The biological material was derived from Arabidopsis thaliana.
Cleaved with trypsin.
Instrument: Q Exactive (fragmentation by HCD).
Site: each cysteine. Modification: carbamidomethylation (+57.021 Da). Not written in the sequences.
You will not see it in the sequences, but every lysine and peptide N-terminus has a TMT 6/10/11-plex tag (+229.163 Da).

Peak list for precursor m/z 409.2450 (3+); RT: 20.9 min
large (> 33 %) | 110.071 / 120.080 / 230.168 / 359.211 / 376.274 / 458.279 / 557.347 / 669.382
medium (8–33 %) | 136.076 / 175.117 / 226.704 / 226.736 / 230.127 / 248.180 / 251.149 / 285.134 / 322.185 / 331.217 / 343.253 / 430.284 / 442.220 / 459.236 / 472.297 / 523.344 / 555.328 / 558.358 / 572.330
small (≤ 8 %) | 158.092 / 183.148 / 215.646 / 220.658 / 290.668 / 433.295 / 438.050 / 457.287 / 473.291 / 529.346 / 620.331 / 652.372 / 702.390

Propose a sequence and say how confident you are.
EVVPLHFR (prob. 99%)

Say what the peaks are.
110.07: H immonium; 120.08: F immonium; 158.09: y1-NH3; 175.12: y1; 230.13: y3^2; 230.17: cleaved tag; 251.15: LH internal; 285.13: HF internal; 322.19: y2; 331.22: a1; 359.21: b1; 430.28: a2; 442.22: y3-NH3; 458.28: b2; 459.24: y3; 529.35: a3; 557.35: b3; 558.36: b3+i; 572.33: y4; 669.38: y5

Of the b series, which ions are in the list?
b1, b2 and b3.